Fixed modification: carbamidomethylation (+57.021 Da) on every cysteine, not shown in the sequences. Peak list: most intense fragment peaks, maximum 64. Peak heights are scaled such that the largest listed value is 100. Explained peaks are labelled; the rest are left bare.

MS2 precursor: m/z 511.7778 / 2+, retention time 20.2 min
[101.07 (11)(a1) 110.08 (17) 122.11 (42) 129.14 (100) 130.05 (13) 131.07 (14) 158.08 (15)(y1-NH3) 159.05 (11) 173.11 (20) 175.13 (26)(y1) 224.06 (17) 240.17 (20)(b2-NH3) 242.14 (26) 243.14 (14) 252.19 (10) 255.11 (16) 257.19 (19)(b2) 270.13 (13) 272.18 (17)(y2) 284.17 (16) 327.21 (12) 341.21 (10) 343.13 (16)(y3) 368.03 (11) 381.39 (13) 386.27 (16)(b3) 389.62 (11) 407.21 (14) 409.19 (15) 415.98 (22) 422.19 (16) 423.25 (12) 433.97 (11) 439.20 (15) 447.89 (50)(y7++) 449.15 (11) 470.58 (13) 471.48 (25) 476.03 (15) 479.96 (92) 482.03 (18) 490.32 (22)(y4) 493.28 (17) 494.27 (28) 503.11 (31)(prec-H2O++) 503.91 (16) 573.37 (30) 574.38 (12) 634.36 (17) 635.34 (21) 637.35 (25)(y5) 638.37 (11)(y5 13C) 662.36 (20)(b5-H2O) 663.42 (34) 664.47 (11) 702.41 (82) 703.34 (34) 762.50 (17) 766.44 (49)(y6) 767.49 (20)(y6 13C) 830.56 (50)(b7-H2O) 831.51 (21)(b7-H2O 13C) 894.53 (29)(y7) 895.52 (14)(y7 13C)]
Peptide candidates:
1) KKEM(ox)FAPR 99%
Molecular formula: C45H75N13O12S
Calculated monoisotopic mass: 1021.5379 Da
Error: +3.1 ppm
Cleavages seen: 7 of 7
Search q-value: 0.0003
Source protein: SET domain-containing protein (Tb04.1D20.170, Q57Y34)
Residues: 31-38
Organism: Trypanosoma brucei
Order taken from the database: none

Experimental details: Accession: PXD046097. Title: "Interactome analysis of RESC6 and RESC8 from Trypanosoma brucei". organism=Trypanosoma brucei. Biotin labelling (100 µM, 20 min), mitochondrial isolation, streptavidin bead pulldown, SDS-aided on-bead precipitation and trypsin digestion; nano-LC on a 65 cm CSH C18 column, Orbitrap Fusion Lumos, DDA with HCD and ion trap MS2. The sample: strain: procyclic form 29-13; material: mitochondrial extract; extract: streptavidin pulldown of biotinylated proteins; genotype: RESC8-TurboID, RESC14 RNAi. Proteins were cut into peptides with trypsin. The spectra come from Orbitrap Fusion Lumos, and fragmentation was by HCD. The fragment scans are low resolution (about ±0.5 m/z).